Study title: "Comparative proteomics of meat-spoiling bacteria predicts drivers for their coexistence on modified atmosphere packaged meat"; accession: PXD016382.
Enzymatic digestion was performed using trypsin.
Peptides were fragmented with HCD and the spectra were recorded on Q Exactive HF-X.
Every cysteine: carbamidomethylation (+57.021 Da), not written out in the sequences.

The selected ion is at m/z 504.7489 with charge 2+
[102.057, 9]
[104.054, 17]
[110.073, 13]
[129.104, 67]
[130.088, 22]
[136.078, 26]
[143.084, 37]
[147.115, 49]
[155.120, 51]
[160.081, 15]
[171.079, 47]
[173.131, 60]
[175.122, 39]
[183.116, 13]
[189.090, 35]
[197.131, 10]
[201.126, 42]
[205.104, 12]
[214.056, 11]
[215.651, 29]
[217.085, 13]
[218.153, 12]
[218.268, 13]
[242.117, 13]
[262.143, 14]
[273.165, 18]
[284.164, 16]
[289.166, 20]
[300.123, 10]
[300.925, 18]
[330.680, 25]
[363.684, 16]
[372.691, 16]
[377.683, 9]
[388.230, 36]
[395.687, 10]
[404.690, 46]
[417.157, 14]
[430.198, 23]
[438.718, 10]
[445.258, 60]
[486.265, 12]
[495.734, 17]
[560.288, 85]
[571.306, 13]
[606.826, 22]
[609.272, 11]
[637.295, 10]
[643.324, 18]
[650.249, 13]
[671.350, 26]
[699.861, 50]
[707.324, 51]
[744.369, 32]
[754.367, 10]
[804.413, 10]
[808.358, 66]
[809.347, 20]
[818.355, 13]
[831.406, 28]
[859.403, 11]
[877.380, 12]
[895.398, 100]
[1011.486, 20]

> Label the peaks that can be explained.
y1 +R	175.122
y2 +N	289.166
y4 +GV	445.258
y5 +D	560.288
y6 +M[Oxidation]	707.324
y7²⁺ +T	404.690
y8 +S	895.398
b2 +IS	201.126
y6-CH4SO	643.324
y7-CH4SO	744.369
y7-CH4SO²⁺	372.691
y7-H2O²⁺	395.687
y8-CH4SO	831.406
b2-H2O	183.116
b3-H2O	284.164
a2	173.131
int. ST-H2O	171.079
int. ST	189.090
immonium M	104.054

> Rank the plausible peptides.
{"ISTM[Oxidation]DGVNR": "99%"}